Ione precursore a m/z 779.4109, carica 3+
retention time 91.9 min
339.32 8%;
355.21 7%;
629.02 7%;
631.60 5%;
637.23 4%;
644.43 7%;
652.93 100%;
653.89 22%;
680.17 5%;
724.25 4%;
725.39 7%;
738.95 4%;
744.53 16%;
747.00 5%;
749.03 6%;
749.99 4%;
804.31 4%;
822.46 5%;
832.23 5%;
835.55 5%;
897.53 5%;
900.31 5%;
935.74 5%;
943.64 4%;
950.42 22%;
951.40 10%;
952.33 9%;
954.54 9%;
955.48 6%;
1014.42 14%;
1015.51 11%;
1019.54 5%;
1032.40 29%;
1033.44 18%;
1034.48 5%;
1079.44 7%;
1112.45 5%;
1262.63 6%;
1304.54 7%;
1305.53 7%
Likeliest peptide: EAVQK[+8.0142]EEPIPQEPQWSLPSK[+8.0142], 90%
Formula: C92[13C]12H162N22[15N]4O34
Bonds covered: 4 of 19
Protein: MAP7 domain-containing protein 1 (MAP7D1, Q3KQU3)
Location: 759-778
Organism: Homo sapiens
Observed mass: 2335.211 Da
Order taken from the database: E1-I9, P10-Q11, P13-Q14, W15-K20
Ion assignments: 652.93 is y11^2+; 1032.40 is b9; 950.42 is y8; 1033.44 is b9 iso1; 1014.42 is b9-H2O; 1015.51 is b9-H2O iso1; 951.40 is y8 iso1; 725.39 is y6; 1079.44 is y9; 1304.54 is y11; 1305.53 is y11 iso1; 1112.45 is b10-NH3; 804.31 is b7-H2O

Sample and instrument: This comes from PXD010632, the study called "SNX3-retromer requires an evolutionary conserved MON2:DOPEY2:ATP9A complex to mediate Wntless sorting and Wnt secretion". This one is from Homo sapiens. Conditions of this sample: strain: RPE-1; material: cell lysate; extract: GFP nanotrap immunoprecipitation; silac channels: GFP (light), GFP-SNX3 (medium), GFP-SNX12 (heavy). Protein digestion was performed with trypsin. Recorded with CID fragmentation (instrument: LTQ Orbitrap Velos). Fragment m/z values are accurate only to about 0.5.